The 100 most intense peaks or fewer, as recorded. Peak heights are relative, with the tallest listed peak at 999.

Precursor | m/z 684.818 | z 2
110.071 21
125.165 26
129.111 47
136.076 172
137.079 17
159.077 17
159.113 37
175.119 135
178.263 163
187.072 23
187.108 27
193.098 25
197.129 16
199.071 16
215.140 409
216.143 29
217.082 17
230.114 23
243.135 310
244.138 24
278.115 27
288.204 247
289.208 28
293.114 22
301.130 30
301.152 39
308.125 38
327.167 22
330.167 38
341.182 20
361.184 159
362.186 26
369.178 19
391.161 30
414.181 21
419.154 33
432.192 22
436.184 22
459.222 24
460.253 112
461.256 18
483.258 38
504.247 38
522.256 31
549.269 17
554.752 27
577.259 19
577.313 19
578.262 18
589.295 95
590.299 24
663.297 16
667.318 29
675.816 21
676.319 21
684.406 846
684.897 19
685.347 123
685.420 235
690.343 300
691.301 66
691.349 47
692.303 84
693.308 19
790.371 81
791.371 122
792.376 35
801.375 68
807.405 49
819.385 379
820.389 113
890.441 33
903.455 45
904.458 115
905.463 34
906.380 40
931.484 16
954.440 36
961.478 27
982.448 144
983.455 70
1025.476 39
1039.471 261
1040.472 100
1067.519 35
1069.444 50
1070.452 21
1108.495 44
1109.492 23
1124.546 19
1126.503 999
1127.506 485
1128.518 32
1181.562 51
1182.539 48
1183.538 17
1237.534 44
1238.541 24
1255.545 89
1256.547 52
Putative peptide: LESGYETEVGER (0.99)
Modified residues: none
Formula: C57H89N15O24
Intensity explained: 59%
Cleavages seen: 10 of 11
Source protein: Probable multidrug ABC transporter, ATP-binding protein (RHE_CH03507, Q2K4H3)
Stretches of unproven order: G10-E11
Assigned peaks:
136.076  immonium Y
137.079  immonium Y 13C
175.119  y1
199.071  internal ES-H2O
215.140  a2
216.143  a2 13C
217.082  internal ES
243.135  b2
244.138  b2 13C
293.114  internal YE
308.125  internal SGY
330.167  b3
361.184  y3
362.186  y3 13C
369.178  b4-H2O
460.253  y4
461.256  y4 13C
554.752  y10-H2O++
589.295  y5
590.299  y5 13C
675.816  precursor-H2O++
676.319  precursor-H2O++ 13C
690.343  y6
691.349  y6 13C
801.375  y7-H2O
819.385  y7
820.389  y7 13C
982.448  y8
983.455  y8 13C
1039.471  y9
1040.472  y9 13C
1108.495  y10-H2O
1109.492  y10-H2O 13C
1126.503  y10
1127.506  y10 13C
1128.518  y10 13C2
1237.534  y11-H2O
1238.541  y11-H2O 13C
1255.545  y11
1256.547  y11 13C
Likely also present: GEGGYLVNSEGER [z=2] - b2 187.072, b6 577.259, y6 691.301, b8 790.371, y8 903.455

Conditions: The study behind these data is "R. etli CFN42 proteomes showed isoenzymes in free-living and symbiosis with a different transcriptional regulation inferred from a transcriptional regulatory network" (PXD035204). Material from Rhizobium etli CFN 42 was analysed. Experimental condition: strain: CFN42; material: free-living cells; setting: free-living culture; time: 6 h growth; medium: minimal medium with ammonium chloride and succinate. The digestion used trypsin. The spectra come from LTQ, and fragmentation was by HCD.